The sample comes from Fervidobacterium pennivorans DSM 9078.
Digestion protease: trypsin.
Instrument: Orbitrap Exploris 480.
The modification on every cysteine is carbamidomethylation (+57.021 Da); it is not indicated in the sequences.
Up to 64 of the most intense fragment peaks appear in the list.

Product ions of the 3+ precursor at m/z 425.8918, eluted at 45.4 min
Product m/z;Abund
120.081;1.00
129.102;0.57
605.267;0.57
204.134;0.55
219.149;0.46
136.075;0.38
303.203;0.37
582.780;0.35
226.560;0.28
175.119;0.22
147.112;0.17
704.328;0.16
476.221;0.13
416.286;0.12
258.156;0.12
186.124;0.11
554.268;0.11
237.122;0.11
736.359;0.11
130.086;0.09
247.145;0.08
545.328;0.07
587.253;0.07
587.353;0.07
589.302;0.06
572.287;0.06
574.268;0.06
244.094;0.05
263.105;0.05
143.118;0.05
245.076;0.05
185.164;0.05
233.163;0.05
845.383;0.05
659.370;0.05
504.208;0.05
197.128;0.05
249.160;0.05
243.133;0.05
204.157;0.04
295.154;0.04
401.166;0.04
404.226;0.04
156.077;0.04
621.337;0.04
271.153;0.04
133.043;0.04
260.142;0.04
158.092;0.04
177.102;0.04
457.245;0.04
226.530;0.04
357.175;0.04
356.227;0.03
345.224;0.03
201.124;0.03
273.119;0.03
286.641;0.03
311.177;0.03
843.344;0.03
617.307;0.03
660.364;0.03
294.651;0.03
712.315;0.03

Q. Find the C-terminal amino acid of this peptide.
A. That is lysine (K).

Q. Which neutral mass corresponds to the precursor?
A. With 1.00728 as the proton mass, (m/z − 1.00728) × 3 = 1274.654 Da.

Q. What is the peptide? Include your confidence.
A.
- MKDELNELVGK | firm

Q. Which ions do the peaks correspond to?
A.
- y1 +K, 147.112
- y2 +G, 204.134
- y3 +V, 303.203
- y4 +L, 416.286
- y5 +E, 545.328
- y6 +N, 659.370
- b2 +MK, 260.142
- b4 +DE, 504.208
- y1-H2O, 129.102
- y1-NH3, 130.086
- y2-H2O, 186.124
- b4-NH3++, 244.094
- b7-NH3, 843.344
- int(ELN), 357.175